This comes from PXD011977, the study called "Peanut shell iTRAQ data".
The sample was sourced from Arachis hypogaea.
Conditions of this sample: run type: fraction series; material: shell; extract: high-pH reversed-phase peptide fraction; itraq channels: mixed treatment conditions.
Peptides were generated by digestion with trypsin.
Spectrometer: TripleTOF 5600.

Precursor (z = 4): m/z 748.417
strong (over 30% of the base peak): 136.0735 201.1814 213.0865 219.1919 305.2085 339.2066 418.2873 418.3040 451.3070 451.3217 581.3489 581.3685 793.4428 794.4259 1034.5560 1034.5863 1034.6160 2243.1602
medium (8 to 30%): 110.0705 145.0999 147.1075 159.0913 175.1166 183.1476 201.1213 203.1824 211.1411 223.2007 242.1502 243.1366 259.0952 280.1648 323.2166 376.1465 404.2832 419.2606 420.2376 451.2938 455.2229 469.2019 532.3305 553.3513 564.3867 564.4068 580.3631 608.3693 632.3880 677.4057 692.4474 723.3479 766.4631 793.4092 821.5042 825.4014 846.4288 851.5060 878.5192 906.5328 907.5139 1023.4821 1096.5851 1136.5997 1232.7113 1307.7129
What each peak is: 451.3217 is y1; 793.4428 is b4; 136.0735 is immonium Y; 581.3685 is b2; 418.3040 is b1; 339.2066 is int LQP; 1034.5560 is y15-NH3²⁺; 1034.5863 is b6; 564.4068 is y2; 1307.7129 is y8; 1232.7113 is b8; 821.5042 is y4; 906.5328 is b5
ID: (+304.21)-IYPDLQPTPLQLEEDLEQLK(+304.21)
Confidence in the match: very strong
Chemical formula: C122[13C]14H220N30[15N]2O42; Calculated monoisotopic mass: 2989.6473 Da; Bonds covered: 10 of 19; Order not shown by the fragments: P3-D4, P7-T8, P9-L12, E13-L16, E17-Q18